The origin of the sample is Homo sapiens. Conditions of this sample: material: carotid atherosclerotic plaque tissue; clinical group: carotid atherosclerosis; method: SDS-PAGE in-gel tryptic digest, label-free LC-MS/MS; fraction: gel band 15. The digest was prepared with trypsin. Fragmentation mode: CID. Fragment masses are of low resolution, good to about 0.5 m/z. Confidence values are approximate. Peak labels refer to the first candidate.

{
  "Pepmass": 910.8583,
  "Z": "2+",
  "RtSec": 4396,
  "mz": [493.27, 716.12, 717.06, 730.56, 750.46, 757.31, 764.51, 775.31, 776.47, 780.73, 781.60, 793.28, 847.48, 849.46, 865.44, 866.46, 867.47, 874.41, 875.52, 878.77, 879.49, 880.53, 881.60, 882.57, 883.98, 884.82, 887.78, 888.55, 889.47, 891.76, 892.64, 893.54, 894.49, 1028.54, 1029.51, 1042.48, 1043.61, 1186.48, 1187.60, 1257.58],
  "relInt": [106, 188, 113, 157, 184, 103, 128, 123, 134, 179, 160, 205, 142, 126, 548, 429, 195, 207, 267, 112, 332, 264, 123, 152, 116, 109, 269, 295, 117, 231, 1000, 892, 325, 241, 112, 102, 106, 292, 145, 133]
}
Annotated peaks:
493.27  y4
750.46  y7
865.44  y8
1028.54  y9
1186.48  y11
1257.58  y12
793.28  b7
847.48  y8-H2O
775.31  b7-H2O
1029.51  y9+i
1187.60  y11+i
Shortlist:
* EMEC[+71.0371]AGTYDGSIDAC[+57.0215]K, high, 90%
PTMs: propionamide on C4 and carbamidomethylation on C15 | Intensity explained: 24% | Bond coverage: 6 of 15 | Precursor neutral mass: 1819.702 Da